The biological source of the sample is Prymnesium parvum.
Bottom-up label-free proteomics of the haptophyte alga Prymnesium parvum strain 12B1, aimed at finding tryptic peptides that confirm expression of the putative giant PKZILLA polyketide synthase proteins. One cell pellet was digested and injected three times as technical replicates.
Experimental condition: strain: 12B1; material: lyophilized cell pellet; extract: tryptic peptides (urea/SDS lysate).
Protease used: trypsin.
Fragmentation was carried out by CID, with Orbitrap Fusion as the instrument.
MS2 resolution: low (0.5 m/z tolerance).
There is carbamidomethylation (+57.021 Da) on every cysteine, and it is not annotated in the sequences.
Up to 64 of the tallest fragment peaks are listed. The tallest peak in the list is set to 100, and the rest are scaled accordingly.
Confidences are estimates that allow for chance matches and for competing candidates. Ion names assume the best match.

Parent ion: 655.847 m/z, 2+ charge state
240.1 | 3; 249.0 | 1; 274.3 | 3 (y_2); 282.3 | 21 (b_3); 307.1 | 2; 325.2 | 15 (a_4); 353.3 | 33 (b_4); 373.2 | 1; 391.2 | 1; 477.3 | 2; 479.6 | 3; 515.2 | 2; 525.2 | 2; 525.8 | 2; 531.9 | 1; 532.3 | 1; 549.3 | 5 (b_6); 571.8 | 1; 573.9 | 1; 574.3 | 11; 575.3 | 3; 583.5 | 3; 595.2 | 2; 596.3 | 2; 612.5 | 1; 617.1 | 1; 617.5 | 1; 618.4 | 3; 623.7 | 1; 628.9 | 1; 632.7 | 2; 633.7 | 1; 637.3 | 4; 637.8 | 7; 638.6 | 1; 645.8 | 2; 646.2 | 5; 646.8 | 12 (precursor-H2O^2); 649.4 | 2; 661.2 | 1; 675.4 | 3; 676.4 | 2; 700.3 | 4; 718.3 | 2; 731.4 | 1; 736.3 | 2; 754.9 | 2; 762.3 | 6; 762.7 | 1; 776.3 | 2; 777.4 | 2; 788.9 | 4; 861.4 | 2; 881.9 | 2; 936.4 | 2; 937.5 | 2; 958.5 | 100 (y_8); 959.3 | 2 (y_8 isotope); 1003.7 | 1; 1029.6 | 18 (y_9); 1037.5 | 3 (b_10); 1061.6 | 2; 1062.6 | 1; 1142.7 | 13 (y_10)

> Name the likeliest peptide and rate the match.
PALAPVTEEEVR, 99%

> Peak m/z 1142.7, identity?
m/z 1142.7 is labelled y_10, which refers to the last 10 residues (LAPVTEEEVR), charge 1+.

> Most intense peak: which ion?
m/z 958.5 represents y_8, namely the last 8 residues (PVTEEEVR), charge 1+.

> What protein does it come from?
Uncharacterized protein (AB1Y20_011375, A0AB34IPZ0), residues 393 to 404.

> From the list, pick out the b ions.
b3, b4, b6 and b10.